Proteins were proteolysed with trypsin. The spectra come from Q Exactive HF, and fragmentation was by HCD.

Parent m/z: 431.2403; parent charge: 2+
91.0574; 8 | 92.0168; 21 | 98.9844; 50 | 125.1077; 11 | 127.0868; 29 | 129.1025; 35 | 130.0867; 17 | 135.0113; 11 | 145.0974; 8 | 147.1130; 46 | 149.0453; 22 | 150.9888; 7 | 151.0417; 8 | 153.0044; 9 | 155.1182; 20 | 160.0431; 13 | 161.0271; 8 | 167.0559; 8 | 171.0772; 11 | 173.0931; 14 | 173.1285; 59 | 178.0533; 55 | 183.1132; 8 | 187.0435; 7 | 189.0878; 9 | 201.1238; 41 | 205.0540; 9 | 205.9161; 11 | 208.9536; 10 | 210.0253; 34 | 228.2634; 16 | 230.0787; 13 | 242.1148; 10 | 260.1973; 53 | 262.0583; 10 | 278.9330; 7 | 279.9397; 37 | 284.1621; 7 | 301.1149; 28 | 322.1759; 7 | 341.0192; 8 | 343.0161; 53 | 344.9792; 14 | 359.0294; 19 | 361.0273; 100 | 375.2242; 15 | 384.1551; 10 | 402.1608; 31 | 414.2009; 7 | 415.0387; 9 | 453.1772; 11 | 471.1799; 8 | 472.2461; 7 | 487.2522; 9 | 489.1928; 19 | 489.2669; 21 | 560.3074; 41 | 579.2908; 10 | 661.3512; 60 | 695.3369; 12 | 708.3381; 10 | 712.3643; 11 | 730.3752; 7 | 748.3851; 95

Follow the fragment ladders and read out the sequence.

Precursor m/z = 431.2403, charge = 2+, neutral mass = 860.466 Da.

Reading from the C-terminal end, the y series starts at water plus a proton (19.018):
y1 147.1130: +128.0952 = K
y2 260.1973: +113.0843 = L/I
y3 375.2242: +115.0269 = D
y4 489.2669: +114.0427 = N
y5 560.3074: +71.0405 = A
y6 661.3512: +101.0438 = T
y7 748.3851: +87.0339 = S
Remaining mass between the last y ion and MH+: 113.09 = L/I

b-ion series, N-terminus onward, starting at 1.007 (a proton):
b2 201.1238: +200.1165 = a gap that could be L/I + S, or T + V
b? 487.2522: +286.1284 = an unassigned stretch
From: last b ion; to: whole peptide (MH+ - H2O); difference: 356.21 = an unassigned stretch

The matched peptide reads LSTANDIK and has a calculated mass of 860.460 Da. Telling L from I takes more than these masses.

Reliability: very high, 99%
Fragment matches:
m/z 129.10: y1-H2O
m/z 130.09: y1-NH3
m/z 147.11: y1
m/z 173.13: a2
m/z 183.11: b2-H2O
m/z 201.12: b2
m/z 260.20: y2
m/z 284.16: b3-H2O
m/z 301.11: internal AND
m/z 322.18: y6-H2O^2+
m/z 375.22: y3
m/z 402.16: internal TAND
m/z 414.20: internal ANDI
m/z 472.25: y4-NH3
m/z 487.25: b5
m/z 489.27: y4
m/z 560.31: y5
m/z 661.35: y6
m/z 730.38: y7-H2O
m/z 748.39: y7